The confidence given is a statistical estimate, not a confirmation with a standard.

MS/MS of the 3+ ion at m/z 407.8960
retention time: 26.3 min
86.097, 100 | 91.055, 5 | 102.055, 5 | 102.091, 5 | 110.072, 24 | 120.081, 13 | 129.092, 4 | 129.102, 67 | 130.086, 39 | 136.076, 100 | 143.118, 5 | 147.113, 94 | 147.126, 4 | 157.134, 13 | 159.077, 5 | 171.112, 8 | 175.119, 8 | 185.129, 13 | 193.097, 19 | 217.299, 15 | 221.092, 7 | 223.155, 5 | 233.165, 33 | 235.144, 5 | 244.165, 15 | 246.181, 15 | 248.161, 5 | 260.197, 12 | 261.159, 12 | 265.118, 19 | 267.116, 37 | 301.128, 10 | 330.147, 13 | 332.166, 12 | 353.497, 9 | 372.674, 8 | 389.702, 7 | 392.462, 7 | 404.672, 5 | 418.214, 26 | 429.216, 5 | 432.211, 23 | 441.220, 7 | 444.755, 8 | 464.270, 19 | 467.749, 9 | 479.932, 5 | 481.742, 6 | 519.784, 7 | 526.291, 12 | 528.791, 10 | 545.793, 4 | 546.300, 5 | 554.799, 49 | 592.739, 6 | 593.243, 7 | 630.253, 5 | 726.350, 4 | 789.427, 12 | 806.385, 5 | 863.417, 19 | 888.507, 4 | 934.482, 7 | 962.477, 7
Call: LGYVSRYHVK (secure, 99%)
Modifications: none
Elemental formula: C57H88N16O14
Error: -0.3 ppm
From protein: Eukaryotic translation initiation factor 3 subunit D (Eif3d, O70194)
Organism: Mus musculus
Matched peaks: imm L/I 86.097, imm H 110.072, y1-18 129.102, y1-17 130.086, imm Y 136.076, a2 143.118, y1 147.113, b2 171.112, internal GY-28 193.097, internal GY 221.092, y2 246.181, internal YH 301.128, y7^2+ 444.755, y8^2+ 526.291, y9-18^2+ 545.793, y4 546.300, y9^2+ 554.799, y6 789.427, y7 888.507

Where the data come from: This one is from Mus musculus. Conditions of this sample: strain: NRAS-mutated mouse melanoma cells; material: cultured melanoma cells; medium: HAM F-12 with 10% fetal bovine serum; extract: anti-ARAF immunoprecipitation, on-bead tryptic digest. The digest was prepared with trypsin. Acquisition details: instrument Q Exactive HF-X, fragmentation HCD.